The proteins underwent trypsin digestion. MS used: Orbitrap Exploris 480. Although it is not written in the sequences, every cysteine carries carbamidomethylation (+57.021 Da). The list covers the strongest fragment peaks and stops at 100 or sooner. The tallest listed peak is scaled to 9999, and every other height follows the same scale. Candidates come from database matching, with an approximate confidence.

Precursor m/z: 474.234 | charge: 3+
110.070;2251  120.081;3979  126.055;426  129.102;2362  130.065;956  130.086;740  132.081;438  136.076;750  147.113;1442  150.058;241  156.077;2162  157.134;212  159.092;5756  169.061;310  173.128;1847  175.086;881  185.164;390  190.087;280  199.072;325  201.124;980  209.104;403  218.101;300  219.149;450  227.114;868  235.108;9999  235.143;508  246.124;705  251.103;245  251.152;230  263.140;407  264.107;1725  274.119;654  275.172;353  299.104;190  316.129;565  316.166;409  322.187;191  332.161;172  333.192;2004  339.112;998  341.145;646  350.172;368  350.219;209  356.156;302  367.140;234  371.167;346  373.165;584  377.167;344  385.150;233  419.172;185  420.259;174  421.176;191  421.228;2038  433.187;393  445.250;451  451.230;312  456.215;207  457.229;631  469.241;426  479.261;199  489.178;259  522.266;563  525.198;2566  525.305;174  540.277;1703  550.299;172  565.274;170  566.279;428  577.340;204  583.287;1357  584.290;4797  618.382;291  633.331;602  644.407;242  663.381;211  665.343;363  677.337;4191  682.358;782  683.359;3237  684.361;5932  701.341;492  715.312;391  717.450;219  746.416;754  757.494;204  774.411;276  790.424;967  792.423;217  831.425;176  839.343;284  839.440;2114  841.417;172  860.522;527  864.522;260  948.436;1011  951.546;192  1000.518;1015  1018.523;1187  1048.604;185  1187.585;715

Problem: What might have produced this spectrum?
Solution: ESWEVIHAIEAH
P(correct): 99%

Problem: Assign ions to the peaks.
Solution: y1 +H = 156.077 | y2 +A = 227.114 | y3 +E = 356.156 | y4 +I = 469.241 | y5 +A = 540.277 | y6 +H = 677.337 | y7 +I = 790.424 | y8^2 +V = 445.250 | y9 +E = 1018.523 | y2-H2O = 209.104 | y4-H2O = 451.230 | y5-H2O = 522.266 | y9-H2O = 1000.518 | b2-H2O = 199.072 | b3-H2O = 385.150 | int. IHA = 322.187 | int. VIH = 350.219 | int. EVIH = 479.261 | Imm-H = 110.070 | Imm-W = 159.092

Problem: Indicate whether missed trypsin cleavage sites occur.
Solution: Zero.

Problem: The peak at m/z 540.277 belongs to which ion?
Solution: The ion at m/z 540.277 is y5, corresponding to the last 5 residues (AIEAH), charge 1+.

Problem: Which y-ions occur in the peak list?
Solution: y1, y2, y3, y4, y5, y6, y7, y8 and y9.